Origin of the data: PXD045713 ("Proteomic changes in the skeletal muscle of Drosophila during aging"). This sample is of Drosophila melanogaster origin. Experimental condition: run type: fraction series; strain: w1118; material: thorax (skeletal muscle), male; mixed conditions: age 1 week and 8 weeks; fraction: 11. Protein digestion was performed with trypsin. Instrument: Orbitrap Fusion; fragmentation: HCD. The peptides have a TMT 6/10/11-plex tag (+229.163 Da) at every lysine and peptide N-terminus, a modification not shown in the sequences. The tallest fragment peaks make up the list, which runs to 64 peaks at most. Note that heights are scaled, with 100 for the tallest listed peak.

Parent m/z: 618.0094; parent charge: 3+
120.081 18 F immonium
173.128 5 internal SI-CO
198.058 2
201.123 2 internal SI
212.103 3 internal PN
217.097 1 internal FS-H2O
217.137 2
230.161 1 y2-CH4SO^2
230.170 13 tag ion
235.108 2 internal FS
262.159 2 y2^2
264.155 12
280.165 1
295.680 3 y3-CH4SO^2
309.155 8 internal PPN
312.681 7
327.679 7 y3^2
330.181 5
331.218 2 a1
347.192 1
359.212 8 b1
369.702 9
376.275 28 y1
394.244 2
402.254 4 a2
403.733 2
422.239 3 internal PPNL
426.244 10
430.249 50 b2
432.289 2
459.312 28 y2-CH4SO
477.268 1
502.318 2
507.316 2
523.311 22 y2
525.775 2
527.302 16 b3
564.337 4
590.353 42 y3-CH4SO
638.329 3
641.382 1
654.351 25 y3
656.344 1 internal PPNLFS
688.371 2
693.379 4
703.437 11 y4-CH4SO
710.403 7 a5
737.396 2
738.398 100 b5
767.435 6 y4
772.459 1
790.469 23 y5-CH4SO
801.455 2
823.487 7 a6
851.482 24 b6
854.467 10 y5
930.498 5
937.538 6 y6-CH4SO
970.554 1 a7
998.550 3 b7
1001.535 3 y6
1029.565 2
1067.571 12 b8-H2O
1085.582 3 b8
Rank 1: EAPPNLFSIMM[Oxidation]K (prob. 0.95)
Calculated mass: 1851.0040 Da; Cleavages seen: 10 of 11; Order not shown by the fragments: P4-N5